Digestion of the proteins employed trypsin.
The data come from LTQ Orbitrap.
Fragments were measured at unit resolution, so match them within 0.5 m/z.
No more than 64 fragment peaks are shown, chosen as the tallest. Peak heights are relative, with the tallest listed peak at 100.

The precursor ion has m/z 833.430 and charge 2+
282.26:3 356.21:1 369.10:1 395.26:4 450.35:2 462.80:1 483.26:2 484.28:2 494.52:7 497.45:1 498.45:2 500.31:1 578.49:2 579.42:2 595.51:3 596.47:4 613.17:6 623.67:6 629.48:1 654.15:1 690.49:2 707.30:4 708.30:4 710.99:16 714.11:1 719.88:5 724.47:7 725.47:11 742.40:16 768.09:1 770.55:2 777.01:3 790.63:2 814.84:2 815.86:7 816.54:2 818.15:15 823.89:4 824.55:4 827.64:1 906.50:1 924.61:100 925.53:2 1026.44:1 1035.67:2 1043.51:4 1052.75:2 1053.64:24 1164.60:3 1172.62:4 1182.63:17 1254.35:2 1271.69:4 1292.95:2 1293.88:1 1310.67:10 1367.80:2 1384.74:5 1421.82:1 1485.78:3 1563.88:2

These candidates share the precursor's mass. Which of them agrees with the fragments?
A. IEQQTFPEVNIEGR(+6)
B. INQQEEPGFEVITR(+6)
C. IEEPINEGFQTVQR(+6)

Answer: B (INQQEEPGFEVITR(+6)).

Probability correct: 99%
Fragment ions:
* 924.61 = y8
* 1053.64 = y9
* 1182.63 = y10
* 710.99 = y12-18(2+)
* 742.40 = b6
* 725.47 = b6-17
* 1310.67 = y11
* 494.52 = y4
* 724.47 = b6-18
* 1384.74 = b12
* 719.88 = y12(2+)
* 824.55 = p-18(2+)
* 1043.51 = b9
* 1271.69 = b11
* 395.26 = y3
* 1172.62 = b10
* 596.47 = b5-17
* 595.51 = b5-18
* 1485.78 = b13
* 282.26 = y2
* 777.01 = y13(2+)
* 1164.60 = y10-18
* 925.53 = y8 isotope
* 770.55 = y6